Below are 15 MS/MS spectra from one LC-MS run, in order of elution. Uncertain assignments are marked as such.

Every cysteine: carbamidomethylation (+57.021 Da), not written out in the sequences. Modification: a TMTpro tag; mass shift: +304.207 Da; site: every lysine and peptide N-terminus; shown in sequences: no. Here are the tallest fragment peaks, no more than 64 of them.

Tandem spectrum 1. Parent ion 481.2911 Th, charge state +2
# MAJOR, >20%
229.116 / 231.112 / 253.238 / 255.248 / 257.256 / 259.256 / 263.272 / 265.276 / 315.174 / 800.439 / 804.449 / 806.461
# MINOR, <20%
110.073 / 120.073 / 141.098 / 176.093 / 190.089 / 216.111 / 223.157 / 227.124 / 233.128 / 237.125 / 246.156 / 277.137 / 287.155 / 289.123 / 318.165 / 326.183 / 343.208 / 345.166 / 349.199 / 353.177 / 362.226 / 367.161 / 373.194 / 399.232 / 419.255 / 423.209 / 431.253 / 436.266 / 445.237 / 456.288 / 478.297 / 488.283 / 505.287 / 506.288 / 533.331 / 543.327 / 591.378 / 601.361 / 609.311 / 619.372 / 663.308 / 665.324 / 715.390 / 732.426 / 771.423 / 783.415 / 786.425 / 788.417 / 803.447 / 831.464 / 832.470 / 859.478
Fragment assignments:
ion	m/z
y2	246.156
y3	343.208
y4	456.288
y5	543.327
b2	419.255
b3	506.288
b4	619.372
y3-NH3	326.183
b3-H2O	488.283
b4-H2O	601.361
a3	478.297
a4	591.378
Peptide: GGSLPAR
Confidence: 0.90
Lower-ranked matches: none

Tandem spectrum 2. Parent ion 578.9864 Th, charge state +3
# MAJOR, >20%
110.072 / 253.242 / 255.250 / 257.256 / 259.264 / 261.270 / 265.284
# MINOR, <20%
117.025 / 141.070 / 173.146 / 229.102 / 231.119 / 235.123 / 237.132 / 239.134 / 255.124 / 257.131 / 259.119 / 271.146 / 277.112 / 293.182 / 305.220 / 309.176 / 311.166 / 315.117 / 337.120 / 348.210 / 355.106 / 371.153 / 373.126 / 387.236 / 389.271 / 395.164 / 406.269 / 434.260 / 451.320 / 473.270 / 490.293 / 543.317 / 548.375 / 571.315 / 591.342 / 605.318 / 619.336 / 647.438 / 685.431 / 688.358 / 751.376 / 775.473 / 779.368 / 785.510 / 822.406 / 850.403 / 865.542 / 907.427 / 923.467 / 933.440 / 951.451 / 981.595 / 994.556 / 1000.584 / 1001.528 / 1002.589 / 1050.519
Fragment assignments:
ion	m/z
y1	451.320
y2	548.375
y3	685.431
b2	490.293
b3	619.336
b4	779.368
b5	850.403
b6	951.451
b7	1050.519
b2-NH3	473.270
b6-H2O	933.440
a3	591.342
a4	751.376
a5	822.406
imm(H)	110.072
Peptide: QGECATVHPK
Confidence: 0.90
Lower-ranked matches: none

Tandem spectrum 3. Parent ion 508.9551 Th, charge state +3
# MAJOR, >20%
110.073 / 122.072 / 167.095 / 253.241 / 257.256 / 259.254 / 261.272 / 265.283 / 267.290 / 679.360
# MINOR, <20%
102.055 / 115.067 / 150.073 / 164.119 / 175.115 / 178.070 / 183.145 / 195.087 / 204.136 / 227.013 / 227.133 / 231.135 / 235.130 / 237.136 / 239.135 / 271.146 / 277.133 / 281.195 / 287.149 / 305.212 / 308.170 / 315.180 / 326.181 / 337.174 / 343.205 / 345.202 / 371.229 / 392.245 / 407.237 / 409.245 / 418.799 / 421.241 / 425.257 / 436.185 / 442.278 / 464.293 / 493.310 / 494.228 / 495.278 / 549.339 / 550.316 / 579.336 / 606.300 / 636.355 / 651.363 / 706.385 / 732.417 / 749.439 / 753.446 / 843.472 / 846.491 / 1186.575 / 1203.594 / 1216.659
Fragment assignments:
ion	m/z
y3	343.205
y4	442.278
y5	579.336
y6	636.355
y7	749.439
y8	846.491
b1	392.245
b3	550.316
b4	679.360
y2-NH3^2+	115.067
y3-NH3	326.181
y4-NH3	425.257
y7-NH3	732.417
a4	651.363
imm(E)	102.055
imm(H)	110.073
cleaved tag	305.212
Peptide: STGEPLGHVPAR
Confidence: 0.99
Lower-ranked matches: none

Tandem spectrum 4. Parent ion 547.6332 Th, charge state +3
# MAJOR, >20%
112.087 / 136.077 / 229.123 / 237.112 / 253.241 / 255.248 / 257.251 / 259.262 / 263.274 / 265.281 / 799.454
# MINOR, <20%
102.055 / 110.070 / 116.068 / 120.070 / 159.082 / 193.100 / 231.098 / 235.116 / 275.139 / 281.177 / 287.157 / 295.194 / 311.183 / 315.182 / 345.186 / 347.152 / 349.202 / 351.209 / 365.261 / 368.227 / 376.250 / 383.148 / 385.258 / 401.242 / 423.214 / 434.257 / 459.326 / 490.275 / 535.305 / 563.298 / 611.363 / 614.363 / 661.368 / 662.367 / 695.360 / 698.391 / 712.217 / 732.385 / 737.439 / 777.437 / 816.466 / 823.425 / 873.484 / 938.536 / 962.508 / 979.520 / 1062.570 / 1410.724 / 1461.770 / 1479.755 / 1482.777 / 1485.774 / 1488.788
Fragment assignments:
ion	m/z
y3	385.258
y7	816.466
y8	979.520
y8^2+	490.275
b1	434.257
b2	563.298
b3	662.367
y3-NH3	368.227
y5-NH3	611.363
y6-NH3	698.391
y8-NH3	962.508
a2	535.305
imm(E)	102.055
imm(R-NH3)	112.087
imm(Y)	136.077
Peptide: EEVYTSSRPLR
Confidence: 0.99
Lower-ranked matches: none

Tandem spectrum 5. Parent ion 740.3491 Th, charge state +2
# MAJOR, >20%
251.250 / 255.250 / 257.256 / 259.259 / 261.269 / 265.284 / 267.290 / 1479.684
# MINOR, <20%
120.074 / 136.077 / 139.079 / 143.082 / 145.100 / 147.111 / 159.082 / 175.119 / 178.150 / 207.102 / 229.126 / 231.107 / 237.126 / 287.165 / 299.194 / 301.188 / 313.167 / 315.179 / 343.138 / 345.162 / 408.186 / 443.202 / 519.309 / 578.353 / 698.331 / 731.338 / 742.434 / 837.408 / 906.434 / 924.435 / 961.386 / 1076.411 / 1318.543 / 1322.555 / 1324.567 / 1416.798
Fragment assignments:
ion	m/z
y1	175.119
y8	961.386
y9	1076.411
b2	519.309
b5	837.408
b6	924.435
y3-NH3	408.186
b6-H2O	906.434
precursor-H2O^2+	731.338
precursor	1479.684
imm(Y)	136.077
Peptide: VDSCASMYSR
Confidence: 0.90
Lower-ranked matches: none

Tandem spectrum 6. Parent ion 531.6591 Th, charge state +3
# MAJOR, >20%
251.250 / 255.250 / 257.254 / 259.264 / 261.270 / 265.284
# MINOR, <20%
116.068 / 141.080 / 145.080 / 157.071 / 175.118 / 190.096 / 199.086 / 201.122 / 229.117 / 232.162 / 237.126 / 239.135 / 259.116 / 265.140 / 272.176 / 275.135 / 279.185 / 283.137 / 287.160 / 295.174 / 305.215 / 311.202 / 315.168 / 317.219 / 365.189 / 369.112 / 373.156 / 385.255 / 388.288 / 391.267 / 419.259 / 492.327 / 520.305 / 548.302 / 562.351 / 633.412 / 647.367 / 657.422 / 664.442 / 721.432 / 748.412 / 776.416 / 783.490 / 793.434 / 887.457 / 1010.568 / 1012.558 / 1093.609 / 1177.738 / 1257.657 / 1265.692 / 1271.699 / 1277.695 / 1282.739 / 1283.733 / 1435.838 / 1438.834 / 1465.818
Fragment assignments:
ion	m/z
y1	175.118
y2	272.176
y3	385.255
b1	419.259
b2	548.302
b3	647.367
b4	776.416
a1	391.267
a2	520.305
cleaved tag	305.215
Peptide: NEVEKLPR
Confidence: 0.90
Lower-ranked matches: none

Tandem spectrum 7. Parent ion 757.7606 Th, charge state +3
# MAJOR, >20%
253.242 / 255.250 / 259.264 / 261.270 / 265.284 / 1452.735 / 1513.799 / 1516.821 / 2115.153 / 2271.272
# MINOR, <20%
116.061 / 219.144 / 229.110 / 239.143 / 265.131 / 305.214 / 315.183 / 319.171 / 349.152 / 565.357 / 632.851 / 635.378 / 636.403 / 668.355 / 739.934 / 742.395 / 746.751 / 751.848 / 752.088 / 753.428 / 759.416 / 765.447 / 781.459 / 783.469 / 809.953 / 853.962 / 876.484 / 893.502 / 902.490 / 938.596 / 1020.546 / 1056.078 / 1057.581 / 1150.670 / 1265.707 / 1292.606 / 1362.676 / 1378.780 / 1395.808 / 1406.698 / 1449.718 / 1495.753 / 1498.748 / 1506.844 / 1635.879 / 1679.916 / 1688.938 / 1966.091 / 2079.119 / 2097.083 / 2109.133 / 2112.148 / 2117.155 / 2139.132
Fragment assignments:
ion	m/z
y2	565.357
y3	636.403
y4	765.447
y5	893.502
b3	938.596
b5	1150.670
b6	1265.707
b7	1378.780
b8	1506.844
b9	1635.879
b10^2+	853.962
y5-NH3	876.484
b10-H2O	1688.938
b11-NH3^2+	902.490
precursor-NH3^3+	752.088
precursor	2271.272
cleaved tag	305.214
Peptide: SKNPDDLQEANK
Confidence: 0.90
Lower-ranked matches: none

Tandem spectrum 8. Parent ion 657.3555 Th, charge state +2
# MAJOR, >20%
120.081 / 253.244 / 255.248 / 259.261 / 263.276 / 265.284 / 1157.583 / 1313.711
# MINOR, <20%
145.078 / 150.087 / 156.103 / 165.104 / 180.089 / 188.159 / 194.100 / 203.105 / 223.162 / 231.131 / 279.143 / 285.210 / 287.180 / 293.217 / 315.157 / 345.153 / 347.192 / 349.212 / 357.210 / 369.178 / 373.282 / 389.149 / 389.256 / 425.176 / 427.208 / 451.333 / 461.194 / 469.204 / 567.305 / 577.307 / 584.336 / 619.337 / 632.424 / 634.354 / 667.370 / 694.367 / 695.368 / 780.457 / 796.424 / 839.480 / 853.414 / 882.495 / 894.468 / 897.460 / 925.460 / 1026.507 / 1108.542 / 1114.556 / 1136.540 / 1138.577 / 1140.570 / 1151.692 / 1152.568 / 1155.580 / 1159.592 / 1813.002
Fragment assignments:
ion	m/z
y3	389.256
y5	619.337
y7	894.468
b2	567.305
b3	695.368
b4	796.424
b5	925.460
b6	1026.507
a3	667.370
a5	897.460
precursor	1313.711
imm(F)	120.081
Peptide: DFQTETIR
Confidence: 0.90
Lower-ranked matches: none

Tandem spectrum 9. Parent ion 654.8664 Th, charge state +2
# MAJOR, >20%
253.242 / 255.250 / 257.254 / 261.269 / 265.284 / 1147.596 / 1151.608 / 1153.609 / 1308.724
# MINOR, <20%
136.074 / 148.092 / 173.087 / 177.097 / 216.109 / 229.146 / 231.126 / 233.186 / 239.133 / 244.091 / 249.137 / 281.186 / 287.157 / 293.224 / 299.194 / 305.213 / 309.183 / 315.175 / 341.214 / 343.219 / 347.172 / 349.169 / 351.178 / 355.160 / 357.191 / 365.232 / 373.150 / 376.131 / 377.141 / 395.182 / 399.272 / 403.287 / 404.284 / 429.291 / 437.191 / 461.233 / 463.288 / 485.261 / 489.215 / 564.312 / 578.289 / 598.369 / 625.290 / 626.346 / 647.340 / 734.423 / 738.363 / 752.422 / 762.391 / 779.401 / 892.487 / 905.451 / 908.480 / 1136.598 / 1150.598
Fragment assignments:
ion	m/z
y7	905.451
b1	404.284
b2	564.312
b4	779.401
b5	892.487
precursor	1308.724
cleaved tag	305.213
Peptide: VCTNIIER
Confidence: 0.90
Lower-ranked matches: none

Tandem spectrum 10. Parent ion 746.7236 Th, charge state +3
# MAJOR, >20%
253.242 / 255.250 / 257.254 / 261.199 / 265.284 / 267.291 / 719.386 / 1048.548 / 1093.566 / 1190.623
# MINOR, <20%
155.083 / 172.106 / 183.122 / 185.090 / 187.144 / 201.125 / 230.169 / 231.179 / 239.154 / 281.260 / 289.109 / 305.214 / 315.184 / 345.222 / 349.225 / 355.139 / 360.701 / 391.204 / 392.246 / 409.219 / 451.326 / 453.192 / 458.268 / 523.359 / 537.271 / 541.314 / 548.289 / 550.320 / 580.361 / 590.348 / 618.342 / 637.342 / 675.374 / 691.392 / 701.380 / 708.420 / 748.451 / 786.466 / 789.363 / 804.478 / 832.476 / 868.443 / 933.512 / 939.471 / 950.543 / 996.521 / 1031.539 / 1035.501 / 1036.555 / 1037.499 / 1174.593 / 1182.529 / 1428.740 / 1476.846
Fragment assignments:
ion	m/z
y1	451.326
y2	580.361
y3	708.420
y4	868.443
y5	939.471
y6	996.521
y7	1093.566
y8	1190.623
b1	392.246
b3	618.342
b4	719.386
b5	832.476
b6	933.512
b7	1048.548
y3-NH3	691.392
b4-H2O	701.380
a3	590.348
a5	804.478
cleaved tag	305.214
Peptide: SPETLTDPPGACQEK
Confidence: 0.99
Lower-ranked matches: none

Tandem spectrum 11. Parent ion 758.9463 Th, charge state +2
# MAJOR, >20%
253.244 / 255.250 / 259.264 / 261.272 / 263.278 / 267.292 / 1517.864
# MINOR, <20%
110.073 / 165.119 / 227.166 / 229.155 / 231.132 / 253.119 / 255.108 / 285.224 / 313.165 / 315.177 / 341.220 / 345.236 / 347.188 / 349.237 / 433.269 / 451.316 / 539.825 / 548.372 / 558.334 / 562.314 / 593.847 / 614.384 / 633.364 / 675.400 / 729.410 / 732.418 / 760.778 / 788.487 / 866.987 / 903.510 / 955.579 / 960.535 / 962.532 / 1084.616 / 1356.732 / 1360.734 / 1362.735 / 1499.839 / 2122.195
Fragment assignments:
ion	m/z
y1	451.316
y2	614.384
y3	729.410
y5	955.579
y6	1084.616
b1	433.269
b2	562.314
b3	675.400
b4	788.487
b5	903.510
Peptide: QELIDYK
Confidence: 0.90
Lower-ranked matches: none

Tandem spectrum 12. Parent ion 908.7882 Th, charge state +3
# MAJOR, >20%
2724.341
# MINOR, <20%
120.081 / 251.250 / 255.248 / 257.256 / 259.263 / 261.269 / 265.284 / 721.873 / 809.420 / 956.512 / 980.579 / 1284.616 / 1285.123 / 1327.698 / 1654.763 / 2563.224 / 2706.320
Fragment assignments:
ion	m/z
y5	980.579
y8	1327.698
y9^2+	721.873
b5	809.420
b6	956.512
precursor	2724.341
imm(F)	120.081
Peptide: SQSTTFNPDDMSEPEFKR
Confidence: 0.90
Lower-ranked matches: none

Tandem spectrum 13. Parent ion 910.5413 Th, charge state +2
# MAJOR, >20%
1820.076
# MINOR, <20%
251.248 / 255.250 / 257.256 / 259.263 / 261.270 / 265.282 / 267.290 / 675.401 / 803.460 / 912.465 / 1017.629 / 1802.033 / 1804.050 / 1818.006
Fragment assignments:
ion	m/z
y6	1017.629
b3	675.401
b4	803.460
precursor	1820.076
Peptide: EQLQPLEQVK
Confidence: 0.60
Lower-ranked matches: none

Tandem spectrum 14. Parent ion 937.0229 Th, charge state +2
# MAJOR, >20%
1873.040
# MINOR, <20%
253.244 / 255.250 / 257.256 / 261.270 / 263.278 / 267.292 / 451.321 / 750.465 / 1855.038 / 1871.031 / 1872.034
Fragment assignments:
ion	m/z
y1	451.321
y4	750.465
precursor	1873.040
Peptide: SLTSSLDDAEVK
Confidence: 0.60
Lower-ranked matches: none

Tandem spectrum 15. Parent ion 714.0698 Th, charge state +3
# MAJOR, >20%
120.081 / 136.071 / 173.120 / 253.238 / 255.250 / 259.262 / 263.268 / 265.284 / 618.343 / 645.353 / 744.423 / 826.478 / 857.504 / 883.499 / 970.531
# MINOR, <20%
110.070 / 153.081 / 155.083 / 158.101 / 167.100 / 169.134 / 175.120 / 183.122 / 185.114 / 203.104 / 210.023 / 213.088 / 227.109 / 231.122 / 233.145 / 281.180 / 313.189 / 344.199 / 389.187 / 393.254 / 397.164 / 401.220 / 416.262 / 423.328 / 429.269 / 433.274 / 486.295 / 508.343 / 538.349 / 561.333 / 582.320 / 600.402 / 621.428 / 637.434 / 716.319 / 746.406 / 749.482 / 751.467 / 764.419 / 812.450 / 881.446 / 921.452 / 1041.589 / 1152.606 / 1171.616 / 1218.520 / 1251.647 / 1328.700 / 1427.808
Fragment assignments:
ion	m/z
y1	175.120
y3	416.262
y7	826.478
y8	883.499
y9	970.531
b1	433.274
b3	645.353
b4	744.423
b5	857.504
y11-H2O	1152.606
int. AIQ	313.189
Peptide: QPDVILEASGPEAIQIR
Confidence: 0.99
Lower-ranked matches: none

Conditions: Derived from Cricetulus griseus. Sample details: run type: fraction series; strain: CHO-K1 GS; material: cells; extract: tryptic peptides, high pH reversed-phase fraction; fraction: fraction 2. The proteins had been digested by trypsin. Tandem mass spectra were obtained on timsTOF Pro.